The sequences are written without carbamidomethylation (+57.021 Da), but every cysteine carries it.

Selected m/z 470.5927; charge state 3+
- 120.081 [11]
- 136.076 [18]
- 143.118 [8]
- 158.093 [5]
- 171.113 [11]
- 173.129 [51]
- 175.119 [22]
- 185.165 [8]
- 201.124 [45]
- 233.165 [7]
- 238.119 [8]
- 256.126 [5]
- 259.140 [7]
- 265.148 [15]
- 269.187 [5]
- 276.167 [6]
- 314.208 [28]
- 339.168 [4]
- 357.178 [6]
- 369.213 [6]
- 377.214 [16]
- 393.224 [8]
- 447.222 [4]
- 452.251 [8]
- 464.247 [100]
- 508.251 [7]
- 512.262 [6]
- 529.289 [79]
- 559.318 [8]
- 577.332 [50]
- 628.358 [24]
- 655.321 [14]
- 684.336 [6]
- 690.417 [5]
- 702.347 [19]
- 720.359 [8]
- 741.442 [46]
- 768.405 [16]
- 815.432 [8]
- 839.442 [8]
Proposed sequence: TPGTIYSLLSTTR, 99%
Formula: C62H104N16O21; Explained intensity: 63%; Organism: Trypanosoma brucei; Neutral mass: 1408.756 Da; Residues whose order the peaks leave open: T1-G3, I5-S7
Peak labels:
464.25 y4
173.13 int(SL-CO)
577.33 y5
201.12 int(SL)
314.21 int(SLL)
175.12 y1
702.35 b7-H2O
136.08 imm(Y)
377.21 y3
171.11 a2
559.32 y5-H2O
452.25 b5-H2O
238.12 b3-H2O
815.43 b8-H2O
720.36 b7
259.14 y2-NH3
357.18 b4
369.21 int(PGTI)
276.17 y2
256.13 b3
690.42 y6
158.09 y1-NH3
447.22 y4-NH3
339.17 b4-H2O

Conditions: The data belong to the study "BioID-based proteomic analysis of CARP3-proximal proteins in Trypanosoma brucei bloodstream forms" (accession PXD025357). The sample material stems from Trypanosoma brucei. BioID streptavidin enrichment; short SDS-PAGE single band, reduction, alkylation, in-gel trypsin digest; nanoLC C18 108 min gradient on Q Exactive, positive mode, top-12 data-dependent HCD. Recorded for this sample: material: cells; time: bloodstream form. Cleaved with trypsin. Acquisition instrument: Q Exactive. Fragment m/z values are singly charged equivalents where a charge could be assigned, and as recorded otherwise.